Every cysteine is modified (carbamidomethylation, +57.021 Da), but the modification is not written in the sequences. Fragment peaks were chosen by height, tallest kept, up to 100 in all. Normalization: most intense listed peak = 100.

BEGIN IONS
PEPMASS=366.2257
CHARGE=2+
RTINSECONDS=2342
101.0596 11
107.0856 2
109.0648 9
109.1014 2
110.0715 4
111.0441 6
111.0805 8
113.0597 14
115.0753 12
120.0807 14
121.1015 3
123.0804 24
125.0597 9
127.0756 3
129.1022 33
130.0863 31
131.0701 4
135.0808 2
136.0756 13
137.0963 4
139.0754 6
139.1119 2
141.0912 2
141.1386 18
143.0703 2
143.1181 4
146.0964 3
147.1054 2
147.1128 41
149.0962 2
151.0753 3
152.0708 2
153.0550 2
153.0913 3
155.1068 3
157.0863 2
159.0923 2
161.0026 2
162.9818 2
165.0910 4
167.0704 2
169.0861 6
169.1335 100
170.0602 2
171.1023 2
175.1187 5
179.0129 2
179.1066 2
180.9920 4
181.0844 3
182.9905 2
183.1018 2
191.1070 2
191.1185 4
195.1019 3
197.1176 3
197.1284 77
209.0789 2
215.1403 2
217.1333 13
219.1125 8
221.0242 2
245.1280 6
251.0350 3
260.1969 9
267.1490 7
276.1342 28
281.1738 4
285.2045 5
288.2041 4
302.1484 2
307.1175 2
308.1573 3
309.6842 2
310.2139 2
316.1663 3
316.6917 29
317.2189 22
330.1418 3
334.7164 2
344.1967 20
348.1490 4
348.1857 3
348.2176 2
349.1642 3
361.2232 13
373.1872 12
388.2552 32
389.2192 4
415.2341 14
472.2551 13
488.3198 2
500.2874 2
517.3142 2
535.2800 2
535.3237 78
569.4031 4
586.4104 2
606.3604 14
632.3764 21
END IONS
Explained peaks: 147.11 (y1) | 260.20 (y2) | 317.22 (y3) | 388.26 (y4) | 535.32 (y5) | 606.36 (y6) | 197.13 (b2) | 344.20 (b3) | 415.23 (b4) | 472.26 (b5) | 129.10 (y1-H2O) | 130.09 (y1-NH3) | 169.13 (a2) | 191.12 (internal AF-CO) | 219.11 (internal AF) | 276.13 (internal FAG) | 389.22 (internal FAGL) | 120.08 (Imm-F)
Peptide call: [Delta:H(2)C(2)]-VAFAGLK [highly likely, 85%] or another sequence or form [less likely, 15%]
Mods: an acetaldehyde adduct on the N-terminus
Calculated mass: 730.4378 Da
Mass error: -1.2 ppm
Share of listed intensity explained: 57%
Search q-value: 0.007
Neutral mass: 730.437 Da

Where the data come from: Proteolysis: trypsin. Instrument and fragmentation method: Orbitrap Exploris 480, HCD.